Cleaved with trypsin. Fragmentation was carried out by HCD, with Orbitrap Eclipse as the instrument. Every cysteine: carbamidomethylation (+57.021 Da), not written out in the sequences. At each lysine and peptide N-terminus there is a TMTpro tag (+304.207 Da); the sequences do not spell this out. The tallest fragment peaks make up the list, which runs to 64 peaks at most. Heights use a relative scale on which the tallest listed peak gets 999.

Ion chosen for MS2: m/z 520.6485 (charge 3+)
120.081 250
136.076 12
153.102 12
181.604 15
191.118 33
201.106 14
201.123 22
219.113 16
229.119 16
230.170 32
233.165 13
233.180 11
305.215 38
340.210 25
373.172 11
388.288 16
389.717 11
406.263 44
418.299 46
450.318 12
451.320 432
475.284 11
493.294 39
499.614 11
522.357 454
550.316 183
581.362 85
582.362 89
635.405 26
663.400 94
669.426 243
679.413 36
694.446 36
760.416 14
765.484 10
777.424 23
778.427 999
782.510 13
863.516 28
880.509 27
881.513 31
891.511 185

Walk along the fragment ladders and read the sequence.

A neutral mass of 1558.924 Da follows from the precursor at m/z 520.6485 with charge 3+.

y series, C-terminal residue first, counted from water plus a proton (19.018):
y1 451.320: +432.302 = K(+304.21)
y2 522.357: +71.037 = A
y3 669.426: +147.069 = F
y4 782.510: +113.084 = L/I
From the end of the y ladder to the whole peptide (MH+): 777.42 = residues left unassigned

We read the b series from the N-terminus, starting from a proton (1.007):
b1 406.263: +405.256 = T with the terminal +304.21
b2 493.294: +87.031 = S
b3 550.316: +57.022 = G
b4 663.400: +113.084 = L/I
b5 778.427: +115.027 = D
b6 891.511: +113.084 = L/I
End of the b ladder to MH+ - H2O: 650.41 = residues left unassigned

Record: peptide TSGLDIFAK, matched; mass 1558.922 Da, calculated. The steps do not tell L from I, so the letters chosen there are not shown by the ladders.

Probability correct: 0.99
Annotated peaks: 451.320 -> y1 | 522.357 -> y2 | 669.426 -> y3 | 782.510 -> y4 | 406.263 -> b1 | 493.294 -> b2 | 550.316 -> b3 | 663.400 -> b4 | 778.427 -> b5 | 891.511 -> b6 | 765.484 -> y4-NH3 | 880.509 -> y5-NH3 | 475.284 -> b2-H2O | 760.416 -> b5-H2O | 635.405 -> a4 | 863.516 -> a6 | 191.118 -> int FA-CO | 201.123 -> int LD-CO | 219.113 -> int FA | 229.119 -> int LD | 373.172 -> int SGLD | 120.081 -> imm F | 305.215 -> tag ion